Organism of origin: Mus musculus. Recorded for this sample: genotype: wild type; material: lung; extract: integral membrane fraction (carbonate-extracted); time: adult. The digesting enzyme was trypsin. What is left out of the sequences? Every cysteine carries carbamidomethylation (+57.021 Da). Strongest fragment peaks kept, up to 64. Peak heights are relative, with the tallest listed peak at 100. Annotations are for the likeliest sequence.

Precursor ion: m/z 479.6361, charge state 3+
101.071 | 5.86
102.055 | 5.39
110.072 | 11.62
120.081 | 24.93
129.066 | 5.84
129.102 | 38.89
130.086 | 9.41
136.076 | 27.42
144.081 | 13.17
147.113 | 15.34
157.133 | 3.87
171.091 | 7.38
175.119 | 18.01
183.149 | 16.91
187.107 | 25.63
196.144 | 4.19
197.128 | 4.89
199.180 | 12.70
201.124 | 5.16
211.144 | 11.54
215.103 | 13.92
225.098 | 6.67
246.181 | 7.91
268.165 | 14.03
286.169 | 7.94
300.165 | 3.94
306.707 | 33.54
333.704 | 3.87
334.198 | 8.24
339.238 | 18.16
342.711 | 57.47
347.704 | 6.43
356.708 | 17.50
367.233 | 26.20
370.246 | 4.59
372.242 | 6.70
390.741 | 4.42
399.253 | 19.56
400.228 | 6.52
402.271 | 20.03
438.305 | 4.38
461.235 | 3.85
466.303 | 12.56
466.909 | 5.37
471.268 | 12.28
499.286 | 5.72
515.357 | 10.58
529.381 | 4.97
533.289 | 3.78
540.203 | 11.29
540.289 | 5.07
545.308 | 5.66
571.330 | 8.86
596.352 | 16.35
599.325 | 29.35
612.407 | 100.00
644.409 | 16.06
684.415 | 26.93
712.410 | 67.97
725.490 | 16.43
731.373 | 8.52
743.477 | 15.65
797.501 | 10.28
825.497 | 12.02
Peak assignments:
612.407	y6
712.410	b7
129.102	y1-H2O
306.707	y6(2+)
599.325	b6
684.415	a7
367.233	int. PIGV
402.271	y4
356.708	b7(2+)
725.490	y7
147.113	y1
268.165	int. PIG
466.303	int. PIGVV
471.268	b4
825.497	b8
515.357	y5
797.501	a8
130.086	y1-NH3
571.330	a6
246.181	y2
347.704	b7-H2O(2+)
300.165	b6(2+)
Possible sequences:
  RKADGALLPIGVVK (secure)
Modifications: none | Molecular formula: C65H117N19O17 | Calculated mass: 1435.8875 Da | Error: -0.7 ppm | Explained intensity: 52% | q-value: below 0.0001 | Protein match: Intercellular adhesion molecule 1 (Icam1, P13597) | Species: Mus musculus | Order not fixed by the main ion series: R1-D4, G5-A6, G11-V12